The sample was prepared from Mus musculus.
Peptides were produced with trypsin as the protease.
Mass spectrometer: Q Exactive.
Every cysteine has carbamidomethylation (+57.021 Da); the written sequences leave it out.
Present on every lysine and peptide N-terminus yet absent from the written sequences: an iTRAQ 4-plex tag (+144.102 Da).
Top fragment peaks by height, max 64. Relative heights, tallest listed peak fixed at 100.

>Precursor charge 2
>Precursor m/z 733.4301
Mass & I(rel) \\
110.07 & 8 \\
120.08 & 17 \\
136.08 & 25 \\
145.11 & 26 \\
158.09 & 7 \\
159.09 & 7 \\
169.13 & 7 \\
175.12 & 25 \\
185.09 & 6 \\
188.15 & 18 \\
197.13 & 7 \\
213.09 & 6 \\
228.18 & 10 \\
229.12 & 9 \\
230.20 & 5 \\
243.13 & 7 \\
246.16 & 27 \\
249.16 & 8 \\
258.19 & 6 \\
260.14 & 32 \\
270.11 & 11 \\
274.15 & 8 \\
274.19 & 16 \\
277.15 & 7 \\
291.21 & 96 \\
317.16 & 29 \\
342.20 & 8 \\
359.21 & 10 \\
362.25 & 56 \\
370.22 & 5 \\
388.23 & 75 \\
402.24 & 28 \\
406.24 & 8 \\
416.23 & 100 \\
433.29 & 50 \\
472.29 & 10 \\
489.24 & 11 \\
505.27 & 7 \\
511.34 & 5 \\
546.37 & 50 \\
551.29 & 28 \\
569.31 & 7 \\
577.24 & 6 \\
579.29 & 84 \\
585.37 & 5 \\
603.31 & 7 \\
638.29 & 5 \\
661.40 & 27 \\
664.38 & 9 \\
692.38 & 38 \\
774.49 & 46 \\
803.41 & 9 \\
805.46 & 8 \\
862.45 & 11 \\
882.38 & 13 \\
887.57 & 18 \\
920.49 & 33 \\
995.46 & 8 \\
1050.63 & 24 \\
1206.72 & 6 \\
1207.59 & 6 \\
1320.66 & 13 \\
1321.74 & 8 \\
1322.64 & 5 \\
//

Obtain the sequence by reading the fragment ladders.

The precursor is at m/z 733.4301, its charge is 2+, and its neutral mass is 1464.846 Da.

y ions, from the C-terminus, starting at water plus a proton (19.018):
y1 291.21: +272.19 = K(+144.10)
y2 362.25: +71.04 = A
y3 433.29: +71.04 = A
y4 546.37: +113.08 = L/I
y5 661.40: +115.03 = D
y6 774.49: +113.09 = L/I
y7 887.57: +113.08 = L/I
y8 1050.63: +163.06 = Y
y 1206.72: +156.09 = a mass that would fit R, or G + V
How far from the last y ion to MH+? 259.13 = D with the terminal +144.10

b ladder as read from the N-terminus, with a proton (1.007) as the base:
b1 260.14: +259.13 = D with the terminal +144.10
b2 317.16: +57.02 = G
b3 416.23: +99.07 = V
b4 579.29: +163.06 = Y
b5 692.38: +113.09 = L/I
b6 805.46: +113.08 = L/I
b7 920.49: +115.03 = D

The peptide comes out as DGVYILDLAAK, calculated mass 1464.843 Da. These steps cannot tell L from I.

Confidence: firm, 99%
Assigned peaks:
y1 +K 291.21
y2 +A 362.25
y3 +A 433.29
y4 +L 546.37
y5 +D 661.40
y6 +L 774.49
y7 +I 887.57
y8 +Y 1050.63
y10 +GV 1206.72
b1 +D 260.14
b2 +G 317.16
b3 +V 416.23
b4 +Y 579.29
b5 +I 692.38
b6 +L 805.46
b7 +D 920.49
y1-NH3 274.19
a3 388.23
a4 551.29
a5 664.38
internal-LD 229.12
internal-YI-CO 249.16
internal-YI 277.15
internal-ILD 342.20
internal-YILD 505.27
imm. Y 136.08
cleaved tag 145.11